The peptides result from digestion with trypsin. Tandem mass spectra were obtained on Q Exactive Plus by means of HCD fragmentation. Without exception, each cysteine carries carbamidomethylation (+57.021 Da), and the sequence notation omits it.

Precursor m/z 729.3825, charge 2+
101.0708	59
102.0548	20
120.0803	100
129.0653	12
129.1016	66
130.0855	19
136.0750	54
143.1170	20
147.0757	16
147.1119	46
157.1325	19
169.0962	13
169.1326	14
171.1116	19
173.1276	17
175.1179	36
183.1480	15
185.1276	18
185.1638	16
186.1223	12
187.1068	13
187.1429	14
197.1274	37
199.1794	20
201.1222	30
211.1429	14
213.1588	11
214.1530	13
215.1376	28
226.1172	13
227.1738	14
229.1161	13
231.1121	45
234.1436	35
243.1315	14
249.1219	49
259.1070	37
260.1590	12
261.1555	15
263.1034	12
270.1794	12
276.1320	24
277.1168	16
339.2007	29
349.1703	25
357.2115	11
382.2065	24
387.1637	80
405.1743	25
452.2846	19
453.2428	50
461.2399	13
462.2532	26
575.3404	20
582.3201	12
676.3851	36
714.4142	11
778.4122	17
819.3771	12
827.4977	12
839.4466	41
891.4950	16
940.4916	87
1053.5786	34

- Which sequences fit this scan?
  #1 EFQITYTLLDSK, 0.99

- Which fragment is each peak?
  120.0803 is imm(F) | 940.4916 is y8 | 387.1637 is b3-18 | 129.1016 is y1-18 | 101.0708 is imm(Q) | 136.0750 is imm(Y) | 249.1219 is a2 | 147.1119 is y1 | 839.4466 is y7 | 259.1070 is b2-18 | 197.1274 is int. IT-18 | 676.3851 is y6 | 234.1436 is y2 | 1053.5786 is y9 | 201.1222 is int. LD-28 | 215.1376 is int. IT | 462.2532 is y4 | 349.1703 is y3 | 405.1743 is b3 | 276.1320 is int. FQ | 102.0548 is a1 | 575.3404 is y5 | 199.1794 is int. LL-28 | 130.0855 is y1-17 | 277.1168 is b2 | 187.1429 is int. IT-28 | 227.1738 is int. LL | 229.1161 is int. LD | 582.3201 is y10-18(2+)

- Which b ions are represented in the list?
  b2 and b3.

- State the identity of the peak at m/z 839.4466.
  For m/z 839.4466, the assignment is y7: the last 7 residues (YTLLDSK), charge 1+.

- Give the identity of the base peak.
  Ion imm(F) is the peak at m/z 120.0803: the immonium ion of phenylalanine.